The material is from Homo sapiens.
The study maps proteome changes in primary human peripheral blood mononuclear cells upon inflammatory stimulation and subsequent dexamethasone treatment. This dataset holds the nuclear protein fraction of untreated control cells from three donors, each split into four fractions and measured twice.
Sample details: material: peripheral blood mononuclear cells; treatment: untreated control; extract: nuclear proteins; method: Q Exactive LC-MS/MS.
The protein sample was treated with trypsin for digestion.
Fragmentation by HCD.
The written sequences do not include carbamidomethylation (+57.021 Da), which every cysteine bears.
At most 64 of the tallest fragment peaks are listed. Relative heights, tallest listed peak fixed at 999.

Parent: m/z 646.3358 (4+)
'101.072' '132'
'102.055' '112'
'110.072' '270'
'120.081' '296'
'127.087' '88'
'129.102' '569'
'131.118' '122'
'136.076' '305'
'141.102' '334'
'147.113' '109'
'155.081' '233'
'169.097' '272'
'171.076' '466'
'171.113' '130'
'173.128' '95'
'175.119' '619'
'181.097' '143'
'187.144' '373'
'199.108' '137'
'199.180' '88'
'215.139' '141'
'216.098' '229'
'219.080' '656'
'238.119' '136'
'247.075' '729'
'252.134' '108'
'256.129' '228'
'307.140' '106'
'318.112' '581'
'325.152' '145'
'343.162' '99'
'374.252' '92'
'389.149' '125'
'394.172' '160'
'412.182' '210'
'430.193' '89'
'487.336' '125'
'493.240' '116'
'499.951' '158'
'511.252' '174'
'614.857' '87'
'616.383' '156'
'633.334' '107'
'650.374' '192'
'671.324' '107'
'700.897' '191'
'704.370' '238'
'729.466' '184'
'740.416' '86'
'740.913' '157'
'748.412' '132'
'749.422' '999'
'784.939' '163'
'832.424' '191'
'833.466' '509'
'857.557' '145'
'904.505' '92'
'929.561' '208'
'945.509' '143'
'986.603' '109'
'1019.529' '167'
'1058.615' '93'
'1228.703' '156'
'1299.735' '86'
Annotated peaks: 175.119: y1 +R, 374.252: y3 +AK, 487.336: y4 +I, 616.383: y5 +E, 729.466: y6 +L, 857.557: y7 +K, 986.603: y8 +E, 1228.703: y11 +GNA, 614.857: y11++, 1299.735: y12 +A, 650.374: y12++, 700.897: y13++ +T, 749.422: y14++ +P, 499.951: y14+++, 784.939: y15++ +A, 833.466: y16++ +P, 247.075: b2 +DM, 318.112: b3 +A, 389.149: b4 +A, 740.416: y14-H2O++, 740.913: y14-NH3++, 219.080: a2, 127.087: int PG-CO, 141.102: int AP-CO, 155.081: int PG, 169.097: int AP, 171.113: int PT-CO, 181.097: int PT-H2O, 199.108: int PT, 238.119: int PGT-H2O, 256.129: int PGT, 343.162: int PGTS, 430.193: int PGTSS, 102.055: imm. E
Proposed peptide: DMAAPGTSSVPAPTAGNAEKLEIAKR
Conf.: very strong
Chemical formula: C109H184N32O38S
Theoretical neutral mass: 2581.3170 Da
Precursor mass error: -1.1 ppm
Organism: Homo sapiens
Order taken from the database: D1-M2, P5-V10, G16-A18, A24-K25